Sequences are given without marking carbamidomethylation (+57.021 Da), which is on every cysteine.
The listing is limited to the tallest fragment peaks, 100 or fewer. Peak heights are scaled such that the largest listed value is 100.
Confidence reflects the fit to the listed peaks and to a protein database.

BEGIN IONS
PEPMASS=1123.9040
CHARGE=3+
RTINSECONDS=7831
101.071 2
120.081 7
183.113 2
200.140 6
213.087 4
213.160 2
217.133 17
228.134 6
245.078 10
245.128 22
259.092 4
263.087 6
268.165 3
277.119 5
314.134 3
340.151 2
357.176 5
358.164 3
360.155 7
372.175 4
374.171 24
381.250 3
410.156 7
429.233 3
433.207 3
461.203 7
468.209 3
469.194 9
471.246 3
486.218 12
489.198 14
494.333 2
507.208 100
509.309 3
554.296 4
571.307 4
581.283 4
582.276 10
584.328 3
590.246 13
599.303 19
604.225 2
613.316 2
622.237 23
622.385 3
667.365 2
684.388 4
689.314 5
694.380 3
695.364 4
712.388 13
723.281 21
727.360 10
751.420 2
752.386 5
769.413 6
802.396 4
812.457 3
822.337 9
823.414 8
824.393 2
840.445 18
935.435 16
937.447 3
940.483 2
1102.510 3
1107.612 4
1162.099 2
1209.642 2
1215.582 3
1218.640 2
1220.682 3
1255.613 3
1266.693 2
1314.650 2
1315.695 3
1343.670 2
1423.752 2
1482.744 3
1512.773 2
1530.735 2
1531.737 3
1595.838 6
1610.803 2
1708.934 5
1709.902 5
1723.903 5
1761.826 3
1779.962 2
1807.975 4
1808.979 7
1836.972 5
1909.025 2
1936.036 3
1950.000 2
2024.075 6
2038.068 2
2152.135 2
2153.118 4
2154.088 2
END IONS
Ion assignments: 263.087 (y2); 410.156 (y3); 507.208 (y4); 622.237 (y5); 723.281 (y6); 935.435 (y8); 1761.826 (y15); 228.134 (b2); 357.176 (b3); 486.218 (b4); 599.303 (b5); 712.388 (b6); 769.413 (b7); 840.445 (b8); 1107.612 (b11); 1220.682 (b12); 245.078 (y2-H2O); 489.198 (y4-H2O); 604.225 (y5-H2O); 340.151 (b3-NH3); 468.209 (b4-H2O); 469.194 (b4-NH3); 582.276 (b5-NH3); 694.380 (b6-H2O); 695.364 (b6-NH3); 752.386 (b7-NH3); 823.414 (b8-NH3); 1315.695 (b25-NH3++); 1423.752 (b27-NH3++); 101.071 (a1); 200.140 (a2); 571.307 (a5); 684.388 (a6); 213.087 (int DP); 213.160 (int LV); 217.133 (int PF-CO); 245.128 (int PF); 259.092 (int EE); 268.165 (int APV); 277.119 (int FE); 314.134 (int SPE); 358.164 (int VEE); 360.155 (int DPF); 372.175 (int EEL); 374.171 (int PFE); 381.250 (int PVAL); 429.233 (int LVTD); 461.203 (int TDPF); 471.246 (int VEEL); 494.333 (int PVALL); 120.081 (Imm-F)
ID: QVEELIGAPVALLSTSPERDDTILVTDPFED, almost certain, 99%
Monoisotopic mass: 3368.6875 Da
Intensity explained: 73%
Bond coverage: 16 of 30
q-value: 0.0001
Precursor neutral mass: 3368.690 Da

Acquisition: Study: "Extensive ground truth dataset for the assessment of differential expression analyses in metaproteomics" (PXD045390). Protease: trypsin. Recorded with HCD fragmentation (instrument: Orbitrap Exploris 480).